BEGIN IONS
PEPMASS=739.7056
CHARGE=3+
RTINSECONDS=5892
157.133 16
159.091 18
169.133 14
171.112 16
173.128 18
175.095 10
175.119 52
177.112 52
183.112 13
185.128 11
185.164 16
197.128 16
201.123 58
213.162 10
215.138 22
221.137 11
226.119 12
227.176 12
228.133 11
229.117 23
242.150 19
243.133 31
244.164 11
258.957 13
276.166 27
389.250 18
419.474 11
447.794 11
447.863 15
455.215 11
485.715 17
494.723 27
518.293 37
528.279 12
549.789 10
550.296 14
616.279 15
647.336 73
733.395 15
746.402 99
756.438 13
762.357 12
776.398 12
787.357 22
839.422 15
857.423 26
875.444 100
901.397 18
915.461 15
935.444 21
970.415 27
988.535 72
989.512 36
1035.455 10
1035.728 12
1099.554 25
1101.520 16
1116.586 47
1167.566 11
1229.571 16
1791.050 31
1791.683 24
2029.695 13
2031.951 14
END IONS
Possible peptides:
#1 [Gln->pyro-Glu]-QDFGDKINSLQLEVEELTR (high, 99%)
Chemical formula: C96H153N25O35; Calculated mass: 2216.0961 Da; Intensity explained: 62%; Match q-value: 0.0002; Observed mass: 2216.095 Da; Order not shown by the fragments: Q1-I7
Fragment ions: SL-CO internal = 173.128, y1 = 175.119, SL-H2O internal = 183.112, LT-H2O internal = 197.128, SL internal = 201.123, LT internal = 215.138, IN internal = 228.133, EV internal = 229.117, LQ internal = 242.150, LE internal = 243.133, y2 = 276.166, y3 = 389.250, b9-H2O(2+) = 485.715, b9(2+) = 494.723, y4 = 518.293, y9-H2O(2+) = 549.789, y9-H2O(2+) 13C = 550.296, y5 = 647.336, y6 = 746.402, b7 = 787.357, y7 = 875.444, b8 = 901.397, b9-H2O = 970.415, y8 = 988.535, y9-NH3 = 1099.554, b10 = 1101.520, y9 = 1116.586, b11 = 1229.571

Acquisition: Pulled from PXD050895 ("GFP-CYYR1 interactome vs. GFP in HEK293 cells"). The biological source of the sample is Homo sapiens. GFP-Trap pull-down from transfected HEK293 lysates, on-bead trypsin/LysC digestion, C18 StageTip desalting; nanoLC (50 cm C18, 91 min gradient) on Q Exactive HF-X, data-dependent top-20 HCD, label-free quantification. The sample: strain: HEK293; material: cell lysate; extract: GFP-Trap affinity pull-down. Enzyme: trypsin. Which instrument and fragmentation? Q Exactive HF-X and HCD.